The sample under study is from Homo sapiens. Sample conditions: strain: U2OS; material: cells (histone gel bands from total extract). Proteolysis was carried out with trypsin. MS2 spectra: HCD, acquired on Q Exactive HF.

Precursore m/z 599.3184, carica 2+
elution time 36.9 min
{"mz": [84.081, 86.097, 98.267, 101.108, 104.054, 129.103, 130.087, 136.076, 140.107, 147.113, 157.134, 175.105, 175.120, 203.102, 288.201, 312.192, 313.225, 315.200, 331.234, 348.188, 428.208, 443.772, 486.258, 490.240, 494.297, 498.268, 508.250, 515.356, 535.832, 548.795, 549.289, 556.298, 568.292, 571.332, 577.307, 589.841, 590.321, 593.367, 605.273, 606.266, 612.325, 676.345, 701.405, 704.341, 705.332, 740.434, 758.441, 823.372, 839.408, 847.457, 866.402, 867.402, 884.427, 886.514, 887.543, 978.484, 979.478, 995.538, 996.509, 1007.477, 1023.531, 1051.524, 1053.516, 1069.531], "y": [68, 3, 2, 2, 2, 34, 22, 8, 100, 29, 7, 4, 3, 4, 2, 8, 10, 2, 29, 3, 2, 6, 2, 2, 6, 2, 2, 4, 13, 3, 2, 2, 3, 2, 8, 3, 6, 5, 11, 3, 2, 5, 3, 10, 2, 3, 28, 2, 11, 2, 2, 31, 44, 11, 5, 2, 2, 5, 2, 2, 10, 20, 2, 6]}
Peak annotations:
ion	m/z
y1 +K	147.11
y2 +K[+56.0262]	331.23
y3 +Y	494.30
y4 +V	593.37
y7 +MRD	995.54
y7++	498.27
y8++ +T	548.80
b2 +TT	203.10
b4 +MR	490.24
b5 +D	605.27
b6 +V	704.34
b7 +Y	867.40
b8 +K[+56.0262]	1051.52
y1-H2O	129.10
y1-NH3	130.09
y2-H2O	313.23
y6-NH3	847.46
a2	175.11
a6	676.35
a7	839.41
a8	1023.53
parent-H2O++	590.32
immonium K-NH3	84.08
immonium K	101.11
immonium M	104.05
immonium Y	136.08
Sequence: TTMRDVYK[+56.0262]K
Match confidence: 0.90
Molecular formula: C52H88N14O16S | Share of listed intensity explained: 53% | Bonds covered: 7 of 8 | Species: Homo sapiens